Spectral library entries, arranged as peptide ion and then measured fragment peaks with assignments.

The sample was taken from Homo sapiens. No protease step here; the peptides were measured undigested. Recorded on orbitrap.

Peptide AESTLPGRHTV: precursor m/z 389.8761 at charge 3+
84.045 = 4 imm E-H2O
84.082 = 4
86.097 = 28 imm L/I
102.056 = 13 imm E
104.071 = 1
110.072 = 3 imm H
116.071 = 1
120.081 = 2
129.103 = 2
136.077 = 3
143.082 = 2
155.082 = 9 internal-PG
157.134 = 1
161.093 = 3 internal-ST-CO
166.052 = 2
171.077 = 4 internal-ST-H2O
173.093 = 27 a2+
187.145 = 3
189.088 = 7 internal-ST
201.087 = 9 b2+
216.647 = 2
219.135 = 2 y2+
276.167 = 4
284.160 = 7
300.119 = 3 internal-EST-H2O
311.184 = 2 internal-PGR
318.131 = 1 internal-EST
355.069 = 3
381.225 = 2 y7-H2O++
448.242 = 1 internal-PGRH
475.263 = 2 y9-H2O++
484.268 = 2 y9++
539.787 = 1 y10-H2O++
567.302 = 3
569.318 = 5 y5+
648.357 = 12 y6-H2O+
649.348 = 3 y6-NH3+
666.370 = 100 y6+
779.449 = 5 y7+
859.546 = 4
886.556 = 1
Probability: 0.99

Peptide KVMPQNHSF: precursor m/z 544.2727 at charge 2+
84.081 = 73 imm K-NH3
86.098 = 3
101.072 = 4 imm Q
101.108 = 12 a1+
104.054 = 6 imm M
110.072 = 20 imm H
118.087 = 6
129.103 = 100
136.076 = 76
141.066 = 5
159.077 = 11
166.087 = 3 y1+
183.150 = 12
187.072 = 19
207.114 = 6
210.161 = 4 b2-H2O+
211.144 = 9 b2-NH3+
215.122 = 19
216.960 = 3
219.113 = 7
228.172 = 7 b2+
230.082 = 46
247.108 = 5
252.111 = 3
258.110 = 4
341.202 = 8 b3-H2O+
359.213 = 9 b3+
390.178 = 6 y3+
449.229 = 4
477.225 = 4
505.231 = 8
711.270 = 4
711.291 = 5
711.309 = 8
711.329 = 6 y6-H2O+
711.352 = 3
712.271 = 6
712.292 = 9 y6-NH3+
729.285 = 5
729.306 = 9
729.328 = 13 y6+
729.349 = 12
729.369 = 7
730.320 = 4
730.341 = 5
730.363 = 3
777.256 = 3
777.280 = 5
777.303 = 5
790.396 = 3
835.413 = 4 b7+
860.326 = 5
860.353 = 12
860.380 = 12 y7+
860.407 = 6
906.292 = 4
922.452 = 4 b8+
924.316 = 6
959.391 = 4
1023.385 = 4
1023.410 = 4
1087.543 = 13 precursor+
1088.578 = 5
1088.606 = 3
Probability: 0.99

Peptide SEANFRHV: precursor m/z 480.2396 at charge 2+
70.065 = 6
72.082 = 17 imm V
74.061 = 4
84.045 = 4 imm E-H2O
84.082 = 14
86.097 = 7
87.056 = 2 imm N
102.055 = 6 imm E
110.072 = 27 imm H
112.088 = 1 imm R-NH3
118.087 = 3 y1+
120.082 = 2 imm F
122.082 = 2
126.056 = 5
129.103 = 13
136.076 = 3
143.119 = 1
144.067 = 2
146.061 = 2
154.050 = 10
159.078 = 1
171.077 = 12
171.114 = 2
173.093 = 2
186.088 = 2 internal-AN
187.023 = 5
187.072 = 2
189.087 = 47 a2+
204.050 = 60
217.083 = 48 b2+
219.325 = 2
255.147 = 6 y2+
270.110 = 2 b3-H2O+
288.120 = 5 b3+
336.681 = 2 y5++
342.168 = 2
369.174 = 2
387.179 = 1
394.216 = 2 y3-NH3+
411.245 = 7 y3+
428.220 = 1
430.705 = 4
436.724 = 5 y7++
447.725 = 2
453.715 = 2
471.730 = 3 precursor-NH3++
489.258 = 3 internal-ANFR
558.315 = 15 y4+
626.312 = 4
643.341 = 2
644.331 = 3
655.332 = 2 y5-NH3+
672.360 = 33 y5+
683.328 = 2
705.329 = 5 b6+
726.372 = 5 y6-NH3+
743.396 = 100 y6+
774.409 = 2
814.399 = 15 a7+
842.402 = 7 b7+
843.380 = 3
854.428 = 10 y7-H2O+
941.449 = 7
959.477 = 58 precursor+
Probability: 0.99

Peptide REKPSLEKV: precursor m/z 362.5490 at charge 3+
84.045 = 6 imm E-H2O
84.082 = 46 imm K-NH3
85.066 = 3
86.097 = 41 imm L/I
94.066 = 10
104.072 = 4
110.072 = 11
112.087 = 5 imm R-NH3
118.087 = 22 y1+
120.082 = 4
122.082 = 7
129.103 = 72
130.086 = 3
136.076 = 4
146.061 = 4
147.113 = 10
185.093 = 3
198.621 = 4 b3-H2O++
201.124 = 3
203.103 = 11
217.193 = 8
231.100 = 11
240.135 = 24
241.073 = 3
246.182 = 10 y2+
251.048 = 3
256.153 = 5 b4++
258.148 = 8
268.139 = 3 b2-H2O+
286.152 = 13 b2+
303.177 = 8
328.189 = 3 y6-NH3++
329.525 = 5
333.209 = 9
336.699 = 6 y6++
350.871 = 3
356.209 = 3 b6++
356.547 = 10 precursor-H2O+++
375.224 = 3 y3+
406.735 = 6
414.247 = 38 b3+
420.240 = 3
420.732 = 6 b7++
427.216 = 3 internal-PSLE
429.248 = 3
429.739 = 3
477.784 = 9
484.784 = 18 b8++
485.274 = 5
575.339 = 7 y5+
580.321 = 4 b5-H2O+
683.418 = 23 a6+
709.359 = 3
711.414 = 6 b6+
793.431 = 6
812.459 = 4 a7+
837.484 = 7
840.458 = 20 b7+
950.538 = 5 b8-H2O+
986.565 = 100
1022.605 = 4
1039.611 = 16
1068.615 = 40
1085.633 = 65 precursor+
Probability: 0.99